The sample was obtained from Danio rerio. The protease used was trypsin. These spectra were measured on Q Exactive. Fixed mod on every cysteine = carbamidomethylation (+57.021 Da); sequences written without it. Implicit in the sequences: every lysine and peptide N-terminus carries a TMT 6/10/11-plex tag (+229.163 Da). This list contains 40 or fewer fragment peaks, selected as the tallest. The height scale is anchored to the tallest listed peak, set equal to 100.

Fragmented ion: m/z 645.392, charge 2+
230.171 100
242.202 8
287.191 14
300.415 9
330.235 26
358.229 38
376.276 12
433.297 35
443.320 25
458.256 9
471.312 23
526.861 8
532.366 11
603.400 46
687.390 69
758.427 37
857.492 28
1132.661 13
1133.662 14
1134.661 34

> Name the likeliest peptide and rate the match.
LTGDAAVGK - high

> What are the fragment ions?
230.171 (cleaved tag); 376.276 (y1); 433.297 (y2); 532.366 (y3); 603.400 (y4); 687.390 (b5); 758.427 (b6); 857.492 (b7)

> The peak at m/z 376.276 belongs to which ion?
m/z 376.276 is labelled y1, which refers to the last residue (K), charge 1+.

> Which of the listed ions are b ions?
b5, b6 and b7.

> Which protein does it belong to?
Uncharacterized protein (LOC103910820, A0A8M9QCV1), residues 353 to 361; it is shared, with other genes numbering 1.